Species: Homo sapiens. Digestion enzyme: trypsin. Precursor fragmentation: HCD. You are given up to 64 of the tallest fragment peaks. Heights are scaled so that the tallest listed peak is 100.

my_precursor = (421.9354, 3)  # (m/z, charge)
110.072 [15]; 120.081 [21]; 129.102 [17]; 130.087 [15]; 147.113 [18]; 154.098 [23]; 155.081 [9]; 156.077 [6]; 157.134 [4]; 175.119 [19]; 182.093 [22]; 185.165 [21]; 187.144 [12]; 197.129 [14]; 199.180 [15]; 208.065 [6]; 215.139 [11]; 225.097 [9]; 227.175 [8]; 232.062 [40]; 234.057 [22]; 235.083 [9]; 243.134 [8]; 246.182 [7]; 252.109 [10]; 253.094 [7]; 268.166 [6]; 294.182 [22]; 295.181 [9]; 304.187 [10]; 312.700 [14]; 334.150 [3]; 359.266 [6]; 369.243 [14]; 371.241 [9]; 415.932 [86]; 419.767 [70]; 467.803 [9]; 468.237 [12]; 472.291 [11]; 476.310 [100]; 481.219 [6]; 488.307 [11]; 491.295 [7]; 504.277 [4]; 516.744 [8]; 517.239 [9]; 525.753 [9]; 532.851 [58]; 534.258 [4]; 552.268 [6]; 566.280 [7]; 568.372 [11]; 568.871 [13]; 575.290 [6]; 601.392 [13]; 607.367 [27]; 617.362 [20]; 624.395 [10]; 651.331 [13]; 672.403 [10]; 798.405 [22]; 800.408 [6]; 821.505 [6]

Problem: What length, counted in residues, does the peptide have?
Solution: 11 residues in total.

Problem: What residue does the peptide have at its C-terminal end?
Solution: R = arginine.

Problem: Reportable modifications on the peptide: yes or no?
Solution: Modifications to report: none.

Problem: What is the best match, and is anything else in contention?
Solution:
1. QAILTLPRPVR	almost certain

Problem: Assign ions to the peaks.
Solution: 175.119 [y1], 371.241 [y3], 624.395 [y5], 312.700 [y5 2+], 369.243 [y6 2+], 419.767 [y7 2+], 476.310 [y8 2+], 532.851 [y9 2+], 568.372 [y10 2+], 607.367 [y5-NH3], 304.187 [y5-NH3 2+], 821.505 [y7-NH3], 182.093 [b2-H2O], 415.932 [parent-H2O 3+], 187.144 [internal-LT-CO], 197.129 [internal-PV], 199.180 [internal-IL-CO], 215.139 [internal-LT], 227.175 [internal-IL], 568.871 [y10 2+ iso1]

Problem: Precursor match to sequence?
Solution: Taking 421.9347 as the calculated m/z, the error equals +1.6 ppm.

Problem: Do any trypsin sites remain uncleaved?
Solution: Zero missed sites.